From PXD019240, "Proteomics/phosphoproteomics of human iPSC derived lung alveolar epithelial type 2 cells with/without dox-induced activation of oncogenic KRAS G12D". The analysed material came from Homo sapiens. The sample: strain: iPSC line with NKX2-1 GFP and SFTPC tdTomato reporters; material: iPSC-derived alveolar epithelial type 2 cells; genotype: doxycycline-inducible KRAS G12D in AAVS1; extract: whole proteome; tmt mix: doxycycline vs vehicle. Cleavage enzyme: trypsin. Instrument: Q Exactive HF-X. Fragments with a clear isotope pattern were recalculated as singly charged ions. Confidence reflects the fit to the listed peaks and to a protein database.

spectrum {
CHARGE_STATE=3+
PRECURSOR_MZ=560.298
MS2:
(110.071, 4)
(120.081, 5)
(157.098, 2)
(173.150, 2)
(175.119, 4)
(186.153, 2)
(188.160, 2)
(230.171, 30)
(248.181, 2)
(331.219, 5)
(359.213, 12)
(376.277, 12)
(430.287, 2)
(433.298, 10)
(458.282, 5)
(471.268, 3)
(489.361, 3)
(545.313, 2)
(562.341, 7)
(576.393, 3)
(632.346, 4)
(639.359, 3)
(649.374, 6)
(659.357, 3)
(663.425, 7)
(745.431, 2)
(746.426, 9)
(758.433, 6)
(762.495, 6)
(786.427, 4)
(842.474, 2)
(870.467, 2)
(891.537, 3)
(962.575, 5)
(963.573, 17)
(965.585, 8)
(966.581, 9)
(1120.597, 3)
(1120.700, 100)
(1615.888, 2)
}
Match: LSNRPAFM[Oxidation]PSEGK[TMT6plex]
Confidence: 50%
Could also be: ISNRPAFM[Oxidation]PSEGK[TMT6plex] - 50%
Precursor neutral mass: 1677.872 Da
Annotated peaks, taking the likeliest candidate:
120.081  immonium F
230.171  tag ion
376.277  y1
433.298  y2
471.268  b4
545.313  y3-NH3
562.341  y3
632.346  y4-NH3
639.359  b6
649.374  y4
746.426  y5
758.433  a7
786.427  b7